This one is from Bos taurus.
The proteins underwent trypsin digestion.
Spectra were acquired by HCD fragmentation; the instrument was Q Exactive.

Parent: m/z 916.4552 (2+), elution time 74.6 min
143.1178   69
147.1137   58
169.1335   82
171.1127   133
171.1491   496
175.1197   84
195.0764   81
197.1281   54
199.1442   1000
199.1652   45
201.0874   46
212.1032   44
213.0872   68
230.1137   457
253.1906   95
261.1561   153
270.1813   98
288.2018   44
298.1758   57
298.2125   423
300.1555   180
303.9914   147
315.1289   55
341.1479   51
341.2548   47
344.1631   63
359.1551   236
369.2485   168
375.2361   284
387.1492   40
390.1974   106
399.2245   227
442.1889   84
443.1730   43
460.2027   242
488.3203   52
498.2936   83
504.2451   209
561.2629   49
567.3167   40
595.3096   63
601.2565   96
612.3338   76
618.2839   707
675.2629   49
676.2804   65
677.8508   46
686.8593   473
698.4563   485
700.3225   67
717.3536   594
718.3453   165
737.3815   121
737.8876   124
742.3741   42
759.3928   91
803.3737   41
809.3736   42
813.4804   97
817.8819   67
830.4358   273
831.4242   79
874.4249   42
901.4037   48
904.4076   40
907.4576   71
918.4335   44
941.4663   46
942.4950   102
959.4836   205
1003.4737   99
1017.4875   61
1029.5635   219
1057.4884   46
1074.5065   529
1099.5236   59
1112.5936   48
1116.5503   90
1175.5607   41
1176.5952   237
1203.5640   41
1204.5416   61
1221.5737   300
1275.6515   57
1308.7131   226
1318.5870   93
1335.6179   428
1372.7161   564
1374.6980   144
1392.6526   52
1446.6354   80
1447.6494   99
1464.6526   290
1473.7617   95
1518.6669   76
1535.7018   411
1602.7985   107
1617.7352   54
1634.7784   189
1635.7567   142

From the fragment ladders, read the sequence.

Precursor record: m/z 916.4552 | charge 2+ | neutral mass 1830.896 Da.

Start at 19.018 (water plus a proton) and follow the y series from the C-terminus:
y1 175.1197: +156.1019 = R
y2 288.2018: +113.0821 = L/I
y3 375.2361: +87.0343 = S
y4 488.3203: +113.0842 = L/I
y6 698.4563: +210.1360 = a gap (could be L/I + P, in either order)
y7 813.4804: +115.0241 = D
y9 1029.5635: +216.0831 = a gap (could be D + T, or E + S, in either order)
y10 1176.5952: +147.0317 = M(+15.99)
y11 1275.6515: +99.0563 = V
y12 1372.7161: +97.0646 = P
y13 1473.7617: +101.0456 = T
y14 1602.7985: +129.0368 = E
From: last y ion; to: whole peptide (MH+); difference: 229.10 = a gap (could be Q + T, in either order)

b series, N-terminal residue first, counted from a proton (1.007):
b2 230.1137: +229.1064 = a gap (could be Q + T, in either order)
b3 359.1551: +129.0414 = E
b4 460.2027: +101.0476 = T
b? 803.3737: +343.1710 = a gap (residues unknown)

Reading, N- to C-terminus: <229.1064>ETPVM(ox)<216.0831>D<210.1360>LSLR (unresolved stretches are given as masses). Leu and Ile weigh the same, so both are written L.

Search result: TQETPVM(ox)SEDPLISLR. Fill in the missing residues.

Gap 229.1064 -> TQ (229.106)
Gap 216.0831 -> SE (216.075)
Gap 210.1360 -> PL (210.137)
Calculated mass 1830.903 Da; observed 1830.896 Da.

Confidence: confident, 99%
Peaks accounted for:
175.1197 y1 +R
288.2018 y2 +L
375.2361 y3 +S
488.3203 y4 +I
698.4563 y6 +PL
813.4804 y7 +D
1029.5635 y9 +SE
1176.5952 y10 +M(ox)
1275.6515 y11 +V
1372.7161 y12 +P
686.8593 y12++
1473.7617 y13 +T
737.3815 y13++
1602.7985 y14 +E
230.1137 b2 +TQ
359.1551 b3 +E
460.2027 b4 +T
803.3737 b7 +PVM(ox)
1112.5936 y10-CH4SO
1308.7131 y12-CH4SO
677.8508 y12-H2O++
212.1032 b2-H2O
213.0872 b2-NH3
341.1479 b3-H2O
442.1889 b4-H2O
443.1730 b4-NH3
907.4576 precursor-H2O++
298.1758 int(TPV)
344.1631 int(PVM(ox))
675.2629 int(PVM(ox)SED)
737.8876 y13++ iso1
Apparently also in the isolation window: VVVAENFDEIVNNENK/2 at m/z 916.95, with y1 147.1137, b2 199.1442, y2 261.1561, b3 298.2125, b4 369.2485, y3 390.1974, b5 498.2936, y4 504.2451, b6 612.3338, y5 618.2839, y6 717.3536, y7 830.4358, b8 874.4249, y8 959.4836, b9 1003.4737, y9 1074.5065, b10 1116.5503, y10 1221.5737, y11 1335.6179, y12 1464.6526, y13 1535.7018